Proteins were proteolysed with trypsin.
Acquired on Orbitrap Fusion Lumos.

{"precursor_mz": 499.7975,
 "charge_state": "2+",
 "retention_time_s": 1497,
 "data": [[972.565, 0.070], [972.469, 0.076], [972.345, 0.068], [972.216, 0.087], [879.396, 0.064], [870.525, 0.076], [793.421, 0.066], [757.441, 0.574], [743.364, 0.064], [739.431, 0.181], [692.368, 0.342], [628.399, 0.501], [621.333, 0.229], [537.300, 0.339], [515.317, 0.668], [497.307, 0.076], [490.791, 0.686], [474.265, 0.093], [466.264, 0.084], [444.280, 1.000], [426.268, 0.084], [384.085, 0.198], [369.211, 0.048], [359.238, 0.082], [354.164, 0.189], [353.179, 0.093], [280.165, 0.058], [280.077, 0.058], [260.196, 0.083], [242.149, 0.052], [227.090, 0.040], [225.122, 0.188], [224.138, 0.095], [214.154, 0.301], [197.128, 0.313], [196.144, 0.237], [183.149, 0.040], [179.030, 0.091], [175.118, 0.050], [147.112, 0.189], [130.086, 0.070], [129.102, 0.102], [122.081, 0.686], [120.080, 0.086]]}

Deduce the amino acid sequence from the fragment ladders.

With a charge of 2+, the precursor at m/z 499.7975 amounts to 997.580 Da as a neutral molecule.

Series: y; read from: C-terminus; start: water plus a proton (19.018):
y1 147.112: +128.094 = K
y2 260.196: +113.084 = L/I
y4 444.280: +184.084 = a mass that would fit P + S
y5 515.317: +71.037 = A
y6 628.399: +113.082 = L/I
y7 757.441: +129.042 = E
y8 870.525: +113.084 = L/I
Mass difference, last y ion to MH+: 128.06 = Q

Putting the steps together: QLELA<184.084>LK. This is not a full sequence. Mass does not tell L from I, so L stands for either.

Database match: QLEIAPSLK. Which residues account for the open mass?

- PS: calculated 184.085, observed 184.084
Total: 997.581 Da calculated, 997.580 Da from the precursor.

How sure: 0.99
What each peak is: 147.112 is y_1 +K, 260.196 is y_2 +L, 444.280 is y_4 +PS, 515.317 is y_5 +A, 628.399 is y_6 +I, 757.441 is y_7 +E, 870.525 is y_8 +L, 242.149 is b_2 +QL, 129.102 is y_1-18, 130.086 is y_1-17, 426.268 is y_4-18, 497.307 is y_5-18, 739.431 is y_7-18, 224.138 is b_2-18, 225.122 is b_2-17, 353.179 is b_3-18, 354.164 is b_3-17, 466.264 is b_4-18, 537.300 is b_5-18, 214.154 is a_2, 490.791 is precursor-18^2, 369.211 is int(IAPS)